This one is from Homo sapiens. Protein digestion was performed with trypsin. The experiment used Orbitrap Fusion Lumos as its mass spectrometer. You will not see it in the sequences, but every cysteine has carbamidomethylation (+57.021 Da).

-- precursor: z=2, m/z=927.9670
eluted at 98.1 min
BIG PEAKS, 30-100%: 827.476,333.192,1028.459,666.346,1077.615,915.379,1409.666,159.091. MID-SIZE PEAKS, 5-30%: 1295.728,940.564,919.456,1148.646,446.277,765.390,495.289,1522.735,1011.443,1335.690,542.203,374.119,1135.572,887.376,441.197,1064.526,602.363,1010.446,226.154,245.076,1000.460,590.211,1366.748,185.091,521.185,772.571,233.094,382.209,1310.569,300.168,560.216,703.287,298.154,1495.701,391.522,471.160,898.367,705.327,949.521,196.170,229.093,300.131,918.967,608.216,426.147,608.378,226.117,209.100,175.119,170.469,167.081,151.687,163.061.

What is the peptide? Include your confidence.
EMNNAFAHLPQGVIWK (0.99)

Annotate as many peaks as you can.
159.091 is W immonium, 226.117 is internal PQ, 229.093 is internal NN, 233.094 is a2+, 300.131 is internal NNA, 300.168 is internal IW, 333.192 is y2+, 382.209 is internal PQGV, 446.277 is y3+, 471.160 is b4-H2O+, 495.289 is internal PQGVI, 542.203 is b5-H2O+, 560.216 is b5+, 602.363 is y5+, 705.327 is b13++, 827.476 is y7+, 887.376 is a8+, 898.367 is b8-NH3+, 915.379 is b8+, 918.967 is precursor-H2O++, 919.456 is precursor-NH3++, 940.564 is y8+, 1000.460 is a9+, 1010.446 is b9-H2O+, 1011.443 is b9-NH3+, 1028.459 is b9+, 1077.615 is y9+, 1148.646 is y10+, 1295.728 is y11+, 1310.569 is b12+, 1366.748 is y12+, 1409.666 is b13+, 1522.735 is b14+

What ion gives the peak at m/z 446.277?
Peak at m/z 446.277, assigned y3+: the last 3 residues (IWK), charge 1+.

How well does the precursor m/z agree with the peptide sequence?
The computed m/z is 927.9696; the error is therefore -2.8 ppm.

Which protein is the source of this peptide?
UDP-glucuronosyltransferase 3A2 (UGT3A2, Q3SY77), residues 315 to 330.

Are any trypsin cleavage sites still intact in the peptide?
The peptide contains none.